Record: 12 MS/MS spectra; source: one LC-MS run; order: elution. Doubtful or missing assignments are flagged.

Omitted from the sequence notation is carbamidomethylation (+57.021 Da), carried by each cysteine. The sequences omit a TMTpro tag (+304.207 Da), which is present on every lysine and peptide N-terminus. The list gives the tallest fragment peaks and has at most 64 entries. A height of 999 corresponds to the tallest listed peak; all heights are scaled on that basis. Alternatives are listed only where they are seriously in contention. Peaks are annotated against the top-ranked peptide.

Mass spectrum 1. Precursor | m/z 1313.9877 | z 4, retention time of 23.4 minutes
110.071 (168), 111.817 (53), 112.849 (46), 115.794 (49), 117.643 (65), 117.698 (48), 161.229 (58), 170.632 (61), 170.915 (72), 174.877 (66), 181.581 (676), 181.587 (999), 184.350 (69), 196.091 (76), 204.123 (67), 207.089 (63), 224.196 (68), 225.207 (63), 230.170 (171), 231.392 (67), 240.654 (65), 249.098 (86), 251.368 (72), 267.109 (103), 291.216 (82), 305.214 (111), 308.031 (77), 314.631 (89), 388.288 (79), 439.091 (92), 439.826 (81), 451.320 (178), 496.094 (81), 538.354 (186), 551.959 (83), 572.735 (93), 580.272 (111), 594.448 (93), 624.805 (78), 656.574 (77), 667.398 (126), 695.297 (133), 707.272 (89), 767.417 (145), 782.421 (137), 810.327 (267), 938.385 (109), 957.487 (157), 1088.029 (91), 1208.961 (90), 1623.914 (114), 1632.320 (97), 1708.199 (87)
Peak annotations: 451.32 = y1+, 538.35 = y2+, 667.40 = y3+, 782.42 = y4+, 580.27 = b2+, 695.30 = b3+, 810.33 = b4+, 938.39 = b5+, 572.74 = b7-H3PO4++, 110.07 = H immonium, 305.21 = cleaved tag
Candidates: {"CDDDQHS[+79.9663]ENQEHECDNDQHS[+79.9663]ENQEHECDNEQNDESK": "very likely"}
Mods: phosphorylation on S7 and phosphorylation on S20 | Molecular formula: C183[13C]14H294N60[15N]4O95P2S3 | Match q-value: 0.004 | Measured neutral mass: 5251.922 Da | Stretches of unproven order: C1-D2, H6-N32

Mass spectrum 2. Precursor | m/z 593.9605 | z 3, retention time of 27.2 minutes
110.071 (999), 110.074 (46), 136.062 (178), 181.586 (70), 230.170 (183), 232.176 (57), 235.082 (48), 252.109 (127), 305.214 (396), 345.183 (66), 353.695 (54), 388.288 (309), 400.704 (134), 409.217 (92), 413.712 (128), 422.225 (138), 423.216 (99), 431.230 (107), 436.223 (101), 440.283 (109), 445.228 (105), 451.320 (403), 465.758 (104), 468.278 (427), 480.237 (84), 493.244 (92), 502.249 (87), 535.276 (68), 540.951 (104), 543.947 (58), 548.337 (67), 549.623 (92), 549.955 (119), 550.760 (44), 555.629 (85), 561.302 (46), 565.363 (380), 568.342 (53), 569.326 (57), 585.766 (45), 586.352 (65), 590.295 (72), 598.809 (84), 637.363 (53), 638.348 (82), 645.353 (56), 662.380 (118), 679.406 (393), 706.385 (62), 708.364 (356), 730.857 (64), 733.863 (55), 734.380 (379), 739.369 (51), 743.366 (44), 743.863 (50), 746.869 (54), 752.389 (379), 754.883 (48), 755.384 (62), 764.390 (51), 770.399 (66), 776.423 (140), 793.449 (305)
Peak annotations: 451.32 = y1+, 565.36 = y2+, 679.41 = y3+, 793.45 = y4+, 465.76 = y5++, 468.28 = b1+, 569.33 = b2+, 548.34 = y2-NH3+, 662.38 = y3-NH3+, 776.42 = y4-NH3+, 638.35 = b3-H3PO4+, 752.39 = b4-H3PO4+, 445.23 = b5-H3PO4++, 502.25 = b6-H3PO4++, 440.28 = a1+, 561.30 = precursor-H3PO4+++, 252.11 = int. NH, 110.07 = H immonium, 305.21 = cleaved tag
Candidates: {"YTS[+79.9663]NHNNNK": "near certain"}
Mods: phosphorylation on S3 | Molecular formula: C60[13C]14H117N18[15N]4O26P | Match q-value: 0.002 | Measured neutral mass: 1778.860 Da | Stretches of unproven order: S3-N4

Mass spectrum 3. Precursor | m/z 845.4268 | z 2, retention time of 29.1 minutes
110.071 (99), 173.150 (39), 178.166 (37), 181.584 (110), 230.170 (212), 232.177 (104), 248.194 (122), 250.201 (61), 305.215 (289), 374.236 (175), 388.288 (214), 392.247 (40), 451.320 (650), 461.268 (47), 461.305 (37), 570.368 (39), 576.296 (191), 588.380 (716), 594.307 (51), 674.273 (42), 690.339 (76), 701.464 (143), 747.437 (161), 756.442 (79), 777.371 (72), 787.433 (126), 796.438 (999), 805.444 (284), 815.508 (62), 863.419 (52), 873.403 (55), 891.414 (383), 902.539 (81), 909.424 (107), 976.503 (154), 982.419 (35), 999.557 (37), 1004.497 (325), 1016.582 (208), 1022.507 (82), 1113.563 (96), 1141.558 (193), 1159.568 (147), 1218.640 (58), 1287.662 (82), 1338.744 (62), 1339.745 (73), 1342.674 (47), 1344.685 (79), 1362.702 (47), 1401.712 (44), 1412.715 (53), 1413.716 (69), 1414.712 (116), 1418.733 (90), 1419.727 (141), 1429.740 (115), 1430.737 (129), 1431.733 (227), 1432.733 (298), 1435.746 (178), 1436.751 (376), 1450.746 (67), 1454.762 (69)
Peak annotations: 451.32 = y1+, 588.38 = y2+, 701.46 = y3+, 815.51 = y4+, 902.54 = y5+, 1016.58 = y6+, 1218.64 = y8+, 674.27 = b3+, 570.37 = y2-H2O+, 999.56 = y6-NH3+, 461.27 = b2-H3PO4+, 576.30 = b3-H3PO4+, 690.34 = b4-H3PO4+, 777.37 = b5-H3PO4+, 891.41 = b6-H3PO4+, 1004.50 = b7-H3PO4+, 1141.56 = b8-H3PO4+, 796.44 = precursor-H3PO4++, 110.07 = H immonium, 305.22 = cleaved tag
Candidates: {"S[+79.9663]SDNSNIHK": "very likely", "SS[+79.9663]DNSNIHK": "long shot"}
Mods: phosphorylation on S1 | Molecular formula: C55[13C]14H115N16[15N]4O26P | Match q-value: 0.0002 | Measured neutral mass: 1688.839 Da | Stretches of unproven order: S2-D3

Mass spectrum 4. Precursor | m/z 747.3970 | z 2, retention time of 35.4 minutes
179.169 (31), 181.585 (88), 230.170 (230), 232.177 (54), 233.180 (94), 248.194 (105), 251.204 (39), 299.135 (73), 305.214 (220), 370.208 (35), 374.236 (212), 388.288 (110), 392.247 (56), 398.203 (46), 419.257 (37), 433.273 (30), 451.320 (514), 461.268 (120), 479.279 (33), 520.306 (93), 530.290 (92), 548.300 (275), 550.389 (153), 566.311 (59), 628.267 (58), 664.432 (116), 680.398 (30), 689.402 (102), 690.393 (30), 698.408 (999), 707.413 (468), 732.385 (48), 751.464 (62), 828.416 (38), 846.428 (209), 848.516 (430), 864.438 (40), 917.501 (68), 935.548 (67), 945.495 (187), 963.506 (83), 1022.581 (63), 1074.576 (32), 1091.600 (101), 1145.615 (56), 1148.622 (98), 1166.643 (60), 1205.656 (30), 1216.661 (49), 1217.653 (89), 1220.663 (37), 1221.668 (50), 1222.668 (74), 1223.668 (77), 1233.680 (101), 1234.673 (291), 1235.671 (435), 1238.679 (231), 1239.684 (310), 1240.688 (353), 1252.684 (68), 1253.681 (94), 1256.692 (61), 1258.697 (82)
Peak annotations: 451.32 = y1+, 550.39 = y2+, 664.43 = y3+, 751.46 = y4+, 848.52 = y5+, 935.55 = y6+, 1022.58 = y7+, 461.27 = b2-H3PO4+, 548.30 = b3-H3PO4+, 628.27 = b3-H2O+, 732.39 = b5-H3PO4+, 846.43 = b6-H3PO4+, 945.50 = b7-H3PO4+, 698.41 = precursor-H3PO4++, 299.14 = int. PSN, 398.20 = int. PSNV, 305.21 = cleaved tag
Candidates: {"S[+79.9663]SSPSNVK": "toss-up", "SSS[+79.9663]PSNVK": "long shot", "SS[+79.9663]SPSNVK": "long shot"}
Measured neutral mass: 1492.779 Da

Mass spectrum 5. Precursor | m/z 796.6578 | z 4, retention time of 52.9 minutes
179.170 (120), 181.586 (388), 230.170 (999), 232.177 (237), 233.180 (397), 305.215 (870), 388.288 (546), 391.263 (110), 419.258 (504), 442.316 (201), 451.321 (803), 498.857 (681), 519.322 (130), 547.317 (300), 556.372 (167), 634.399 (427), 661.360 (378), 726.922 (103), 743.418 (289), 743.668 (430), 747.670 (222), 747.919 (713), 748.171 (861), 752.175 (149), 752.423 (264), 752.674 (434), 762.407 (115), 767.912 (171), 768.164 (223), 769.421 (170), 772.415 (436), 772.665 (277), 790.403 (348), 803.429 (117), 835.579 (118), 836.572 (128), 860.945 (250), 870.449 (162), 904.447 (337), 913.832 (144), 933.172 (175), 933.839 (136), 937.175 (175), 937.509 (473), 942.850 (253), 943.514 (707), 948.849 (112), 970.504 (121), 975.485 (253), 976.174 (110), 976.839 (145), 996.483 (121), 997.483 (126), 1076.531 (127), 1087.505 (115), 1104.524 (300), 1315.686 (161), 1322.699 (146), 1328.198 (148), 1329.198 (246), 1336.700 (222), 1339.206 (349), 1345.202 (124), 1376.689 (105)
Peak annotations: 451.32 = y1+, 442.32 = y2++, 498.86 = y3++, 556.37 = y4++, 419.26 = b1+, 547.32 = b2+, 661.36 = b3+, 790.40 = b4+, 904.45 = b5+, 975.49 = b6+, 1104.52 = b7+, 634.40 = y6-H3PO4++, 1087.51 = b7-NH3+, 803.43 = b9-H3PO4++, 860.95 = b10-H3PO4++, 391.26 = a1+, 519.32 = a2+, 762.41 = a4+, 1076.53 = a7+, 305.22 = cleaved tag
Candidates: {"NQNENAEKS[+79.9663]DSS[+79.9663]DLKK": "likely", "NQNENAEKS[+79.9663]DS[+79.9663]SDLKK": "long shot"}
Measured neutral mass: 3182.602 Da

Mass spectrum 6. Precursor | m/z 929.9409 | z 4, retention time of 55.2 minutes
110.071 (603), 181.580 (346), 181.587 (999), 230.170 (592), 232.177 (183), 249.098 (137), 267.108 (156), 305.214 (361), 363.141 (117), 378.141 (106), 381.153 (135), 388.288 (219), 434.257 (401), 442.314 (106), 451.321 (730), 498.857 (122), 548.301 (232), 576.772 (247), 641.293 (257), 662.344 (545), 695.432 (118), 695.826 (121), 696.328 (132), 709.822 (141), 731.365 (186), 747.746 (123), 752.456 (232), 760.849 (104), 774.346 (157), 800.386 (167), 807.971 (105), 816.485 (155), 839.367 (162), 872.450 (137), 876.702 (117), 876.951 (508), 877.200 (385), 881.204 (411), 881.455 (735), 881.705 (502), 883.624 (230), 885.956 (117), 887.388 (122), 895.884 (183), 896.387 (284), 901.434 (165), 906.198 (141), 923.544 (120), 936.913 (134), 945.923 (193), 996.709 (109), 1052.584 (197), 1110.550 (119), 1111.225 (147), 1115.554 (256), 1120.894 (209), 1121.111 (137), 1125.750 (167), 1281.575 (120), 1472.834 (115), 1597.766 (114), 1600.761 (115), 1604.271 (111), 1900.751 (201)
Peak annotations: 451.32 = y1+, 883.62 = y2+, 442.31 = y2++, 996.71 = y3+, 498.86 = y3++, 1125.75 = y4+, 695.43 = y6++, 752.46 = y7++, 816.49 = y8++, 434.26 = b1+, 548.30 = b2+, 662.34 = b3+, 807.97 = y8-NH3++, 731.37 = b4-H3PO4+, 363.14 = int. HNE-H2O, 381.15 = int. HNE, 110.07 = H immonium, 305.21 = cleaved tag
Candidates: {"ENNS[+79.9663]S[+79.9663]THNEHEENVQNTYELKK": "toss-up", "ENNS[+79.9663]ST[+79.9663]HNEHEENVQNTYELKK": "long shot", "ENNSS[+79.9663]T[+79.9663]HNEHEENVQNTYELKK": "long shot"}
Measured neutral mass: 3715.734 Da

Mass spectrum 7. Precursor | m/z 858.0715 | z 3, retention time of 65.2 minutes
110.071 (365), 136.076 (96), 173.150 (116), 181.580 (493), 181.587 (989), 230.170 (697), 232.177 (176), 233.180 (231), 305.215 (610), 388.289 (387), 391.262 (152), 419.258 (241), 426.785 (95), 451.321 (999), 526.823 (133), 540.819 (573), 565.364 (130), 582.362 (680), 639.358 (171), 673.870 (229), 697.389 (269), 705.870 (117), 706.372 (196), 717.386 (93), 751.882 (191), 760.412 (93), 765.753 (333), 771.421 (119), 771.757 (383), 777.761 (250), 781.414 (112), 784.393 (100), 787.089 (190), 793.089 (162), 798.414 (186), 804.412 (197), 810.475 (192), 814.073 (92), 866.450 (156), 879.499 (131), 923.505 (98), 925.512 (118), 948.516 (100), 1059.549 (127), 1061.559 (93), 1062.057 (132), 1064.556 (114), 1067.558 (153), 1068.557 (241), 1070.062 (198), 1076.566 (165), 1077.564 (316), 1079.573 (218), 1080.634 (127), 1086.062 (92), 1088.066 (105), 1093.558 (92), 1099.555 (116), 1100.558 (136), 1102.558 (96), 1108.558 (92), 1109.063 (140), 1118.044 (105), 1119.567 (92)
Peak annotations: 451.32 = y1+, 582.36 = y2+, 697.39 = y3+, 810.48 = y4+, 419.26 = b1+, 1080.63 = b4+, 540.82 = b4++, 879.50 = y5-H3PO4+, 705.87 = b7-H3PO4++, 391.26 = a1+, 305.22 = cleaved tag, 706.37 = b7-H3PO4++ isotope
Candidates: {"NKNDM[+15.9949]NS[+79.9663]SS[+79.9663]LDMK": "likely", "NKNDM[+15.9949]NS[+79.9663]S[+79.9663]SLDMK": "long shot", "NKNDM[+15.9949]NSS[+79.9663]S[+79.9663]LDMK": "long shot"}
Measured neutral mass: 2571.193 Da

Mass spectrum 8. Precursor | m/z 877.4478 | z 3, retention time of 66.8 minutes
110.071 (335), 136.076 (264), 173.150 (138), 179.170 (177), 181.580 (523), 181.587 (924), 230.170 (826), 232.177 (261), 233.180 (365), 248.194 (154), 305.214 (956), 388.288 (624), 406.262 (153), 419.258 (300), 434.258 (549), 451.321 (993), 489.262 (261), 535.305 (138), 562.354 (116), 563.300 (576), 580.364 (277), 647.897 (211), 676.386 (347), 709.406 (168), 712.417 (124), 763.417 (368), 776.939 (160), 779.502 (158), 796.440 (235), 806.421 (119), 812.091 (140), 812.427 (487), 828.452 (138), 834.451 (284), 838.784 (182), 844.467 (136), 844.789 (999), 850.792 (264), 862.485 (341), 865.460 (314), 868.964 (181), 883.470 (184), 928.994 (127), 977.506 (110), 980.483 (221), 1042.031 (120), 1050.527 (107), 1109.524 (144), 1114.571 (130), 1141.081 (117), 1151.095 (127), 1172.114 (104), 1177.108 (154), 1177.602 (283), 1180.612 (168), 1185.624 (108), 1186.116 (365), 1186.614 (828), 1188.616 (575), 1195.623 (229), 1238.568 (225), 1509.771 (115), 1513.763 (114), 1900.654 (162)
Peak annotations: 451.32 = y1+, 580.36 = y2+, 709.41 = y3+, 796.44 = y4+, 434.26 = b1+, 563.30 = b2+, 676.39 = b3+, 763.42 = b4+, 862.49 = b5+, 647.90 = b6++, 712.42 = b7++, 776.94 = b8++, 834.45 = b9++, 562.35 = y2-H2O+, 865.46 = y5-H3PO4+, 980.48 = y6-H3PO4+, 1109.52 = y7-H3PO4+, 1238.57 = y8-H3PO4+, 928.99 = y11-H3PO4++, 844.47 = b5-H2O+, 868.96 = b10-H3PO4++, 406.26 = a1+, 535.31 = a2+, 844.79 = precursor-H3PO4+++, 806.42 = int. KEED, 305.21 = cleaved tag
Candidates: {"EELSVKEEDS[+79.9663]SEEK": "near certain"}
Mods: phosphorylation on S10 | Molecular formula: C90[13C]21H184N19[15N]6O44P | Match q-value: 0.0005 | Measured neutral mass: 2629.322 Da | Stretches of unproven order: none

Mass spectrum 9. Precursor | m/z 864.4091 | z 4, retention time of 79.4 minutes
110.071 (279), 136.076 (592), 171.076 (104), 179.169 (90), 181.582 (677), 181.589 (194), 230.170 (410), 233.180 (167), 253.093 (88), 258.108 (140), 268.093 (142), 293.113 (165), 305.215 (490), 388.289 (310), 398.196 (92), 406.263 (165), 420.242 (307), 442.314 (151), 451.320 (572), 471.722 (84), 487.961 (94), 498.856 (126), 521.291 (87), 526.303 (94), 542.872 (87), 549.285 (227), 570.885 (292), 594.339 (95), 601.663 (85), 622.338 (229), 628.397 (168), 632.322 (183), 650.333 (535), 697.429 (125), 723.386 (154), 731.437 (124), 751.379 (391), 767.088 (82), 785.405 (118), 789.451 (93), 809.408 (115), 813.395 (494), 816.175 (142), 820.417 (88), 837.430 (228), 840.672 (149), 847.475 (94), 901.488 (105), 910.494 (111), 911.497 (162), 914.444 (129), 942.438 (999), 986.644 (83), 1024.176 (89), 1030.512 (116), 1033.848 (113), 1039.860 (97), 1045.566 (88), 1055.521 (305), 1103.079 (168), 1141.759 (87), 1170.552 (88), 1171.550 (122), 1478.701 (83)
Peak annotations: 451.32 = y1+, 442.31 = y2++, 498.86 = y3++, 570.89 = y5++, 628.40 = y6++, 420.24 = b1+, 549.29 = b2+, 650.33 = b3+, 813.40 = b4+, 942.44 = b5+, 1055.52 = b6+, 1170.55 = b7+, 731.44 = y8-H3PO4++, 910.49 = y11-H3PO4++, 632.32 = b3-H2O+, 521.29 = a2+, 622.34 = a3+, 785.41 = a4+, 914.44 = a5+, 253.09 = int. HD, 293.11 = int. YE, 110.07 = H immonium, 136.08 = Y immonium, 305.22 = cleaved tag, 1171.55 = b7+ isotope
Candidates: {"DETYEIDS[+79.9663]TVENDS[+79.9663]HDGSLKK": "toss-up", "DETYEIDST[+79.9663]VENDS[+79.9663]HDGSLKK": "long shot"}
Measured neutral mass: 3453.607 Da

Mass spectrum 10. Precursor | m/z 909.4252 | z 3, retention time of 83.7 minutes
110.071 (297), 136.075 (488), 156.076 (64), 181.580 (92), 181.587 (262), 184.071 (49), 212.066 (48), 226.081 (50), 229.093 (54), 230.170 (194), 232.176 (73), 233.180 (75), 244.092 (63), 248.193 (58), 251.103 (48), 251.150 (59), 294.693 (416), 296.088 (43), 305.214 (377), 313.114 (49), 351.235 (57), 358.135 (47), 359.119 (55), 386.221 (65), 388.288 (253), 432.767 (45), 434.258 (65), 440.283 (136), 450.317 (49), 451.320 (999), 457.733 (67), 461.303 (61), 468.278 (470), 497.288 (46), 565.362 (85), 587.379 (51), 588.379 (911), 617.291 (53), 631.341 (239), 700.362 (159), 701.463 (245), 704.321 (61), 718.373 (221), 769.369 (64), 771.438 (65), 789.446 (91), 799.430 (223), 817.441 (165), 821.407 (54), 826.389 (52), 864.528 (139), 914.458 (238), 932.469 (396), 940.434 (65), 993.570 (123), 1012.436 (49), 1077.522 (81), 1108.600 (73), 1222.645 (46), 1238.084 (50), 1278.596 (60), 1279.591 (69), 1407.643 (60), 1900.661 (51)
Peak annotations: 451.32 = y1+, 588.38 = y2+, 294.69 = y2++, 701.46 = y3+, 351.24 = y3++, 864.53 = y4+, 432.77 = y4++, 993.57 = y5+, 497.29 = y5++, 468.28 = b1+, 631.34 = b2+, 718.37 = b3+, 817.44 = b4+, 932.47 = b5+, 700.36 = b3-H2O+, 799.43 = b4-H2O+, 914.46 = b5-H2O+, 1077.52 = b6-H2O+, 1278.60 = b8-H3PO4+, 1407.64 = b9-H3PO4+, 440.28 = a1+, 789.45 = a4+, 226.08 = int. NE-H2O, 229.09 = int. NN, 244.09 = int. NE, 251.10 = int. YS, 251.15 = int. IH, 358.14 = int. NEN, 110.07 = H immonium, 136.08 = Y immonium, 305.21 = cleaved tag, 1279.59 = b8-H3PO4+ isotope
Candidates: {"YYSVDYS[+79.9663]NENNEYIHK": "very likely", "YYS[+79.9663]VDYSNENNEYIHK": "long shot"}
Mods: phosphorylation on S7 | Molecular formula: C107[13C]14H175N24[15N]4O41P | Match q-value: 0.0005 | Measured neutral mass: 2725.254 Da | Stretches of unproven order: Y6-N11

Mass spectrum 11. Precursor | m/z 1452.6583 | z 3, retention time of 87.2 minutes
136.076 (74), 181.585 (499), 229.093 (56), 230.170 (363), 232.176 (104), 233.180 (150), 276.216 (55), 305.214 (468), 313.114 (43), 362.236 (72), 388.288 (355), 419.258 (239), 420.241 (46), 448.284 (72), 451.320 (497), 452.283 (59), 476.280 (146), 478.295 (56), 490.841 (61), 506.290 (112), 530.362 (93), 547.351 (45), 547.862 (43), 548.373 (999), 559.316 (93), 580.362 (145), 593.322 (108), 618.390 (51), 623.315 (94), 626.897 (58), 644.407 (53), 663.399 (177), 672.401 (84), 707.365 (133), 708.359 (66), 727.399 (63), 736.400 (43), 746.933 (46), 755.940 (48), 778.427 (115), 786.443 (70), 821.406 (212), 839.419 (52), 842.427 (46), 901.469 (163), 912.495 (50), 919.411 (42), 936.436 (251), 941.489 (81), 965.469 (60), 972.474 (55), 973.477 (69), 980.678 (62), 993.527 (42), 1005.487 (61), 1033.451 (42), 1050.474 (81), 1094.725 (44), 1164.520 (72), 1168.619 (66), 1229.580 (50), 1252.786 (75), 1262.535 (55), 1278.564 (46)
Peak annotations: 451.32 = y1+, 548.37 = y2+, 980.68 = y3+, 490.84 = y3++, 1094.73 = y4+, 547.86 = y4++, 1252.79 = y6+, 626.90 = y6++, 755.94 = y8++, 419.26 = b1+, 506.29 = b2+, 593.32 = b3+, 707.37 = b4+, 821.41 = b5+, 530.36 = y2-H2O+, 618.39 = y6-NH3++, 746.93 = y8-H2O++, 993.53 = y12-H3PO4++, 478.30 = a2+, 644.41 = int. NKP, 136.08 = Y immonium, 305.21 = cleaved tag
Candidates: {"NSSNNNNNNT[+79.9663]IVDISDGDYT[+79.9663]NDEEGTNKPK": "long shot", "NSSNNNNNNTIVDIS[+79.9663]DGDYT[+79.9663]NDEEGTNKPK": "long shot", "NSSNNNNNNT[+79.9663]IVDIS[+79.9663]DGDYTNDEEGTNKPK": "long shot", "NSSNNNNNNT[+79.9663]IVDISDGDY[+79.9663]TNDEEGTNKPK": "long shot"}
Measured neutral mass: 4354.953 Da

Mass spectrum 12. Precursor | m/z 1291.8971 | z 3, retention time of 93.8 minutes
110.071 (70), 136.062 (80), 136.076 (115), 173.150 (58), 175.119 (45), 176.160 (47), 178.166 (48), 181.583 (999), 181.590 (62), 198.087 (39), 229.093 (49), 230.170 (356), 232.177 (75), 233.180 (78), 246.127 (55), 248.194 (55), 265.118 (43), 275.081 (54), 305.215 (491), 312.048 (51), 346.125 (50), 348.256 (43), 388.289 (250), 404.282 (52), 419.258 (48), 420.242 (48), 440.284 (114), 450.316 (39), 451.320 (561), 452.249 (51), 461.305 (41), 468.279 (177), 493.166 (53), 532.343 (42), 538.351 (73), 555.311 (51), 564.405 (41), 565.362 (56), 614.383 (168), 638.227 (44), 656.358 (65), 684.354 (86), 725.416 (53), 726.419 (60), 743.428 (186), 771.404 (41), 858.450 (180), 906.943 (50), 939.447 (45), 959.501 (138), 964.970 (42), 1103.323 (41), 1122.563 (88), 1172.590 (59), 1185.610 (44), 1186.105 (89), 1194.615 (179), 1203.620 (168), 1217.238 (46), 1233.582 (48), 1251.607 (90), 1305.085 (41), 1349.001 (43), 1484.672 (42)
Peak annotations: 451.32 = y1+, 614.38 = y2+, 743.43 = y3+, 858.45 = y4+, 959.50 = y5+, 1122.56 = y6+, 1251.61 = y7+, 468.28 = b1+, 555.31 = b2+, 684.35 = b3+, 725.42 = y3-H2O+, 440.28 = a1+, 656.36 = a3+, 346.13 = int. TDE, 136.08 = Y immonium, 305.22 = cleaved tag
Candidates: {"YSEM[+15.9949]NRS[+79.9663]TTEIFDNM[+15.9949]NCIEYTDEYK": "long shot", "YSEM[+15.9949]NRSTT[+79.9663]EIFDNM[+15.9949]NCIEYTDEYK": "long shot", "YSEM[+15.9949]NRST[+79.9663]TEIFDNM[+15.9949]NCIEYTDEYK": "long shot"}
Measured neutral mass: 3872.669 Da

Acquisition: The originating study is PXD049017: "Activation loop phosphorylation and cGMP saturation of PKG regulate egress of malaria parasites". The sample material stems from Plasmodium falciparum 3D7. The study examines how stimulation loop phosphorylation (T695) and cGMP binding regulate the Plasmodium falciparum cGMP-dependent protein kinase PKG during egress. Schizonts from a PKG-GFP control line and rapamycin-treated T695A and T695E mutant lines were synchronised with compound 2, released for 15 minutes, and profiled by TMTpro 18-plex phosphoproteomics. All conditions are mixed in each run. Conditions of this sample: strain: 3D7; material: schizonts; treatment: compound 2 for 2 h then washout for 15 min; extract: phosphopeptides (SMOAC TiO2 and Fe-NTA), high pH reversed-phase fraction; tmt mix: PKG-GFP control, pkg T695A and pkg T695E lines (rapamycin treated), 3 biological x 2 technical replicates; fraction: 4. Proteolysis: trypsin. Instrument = Orbitrap Eclipse; fragmentation = HCD.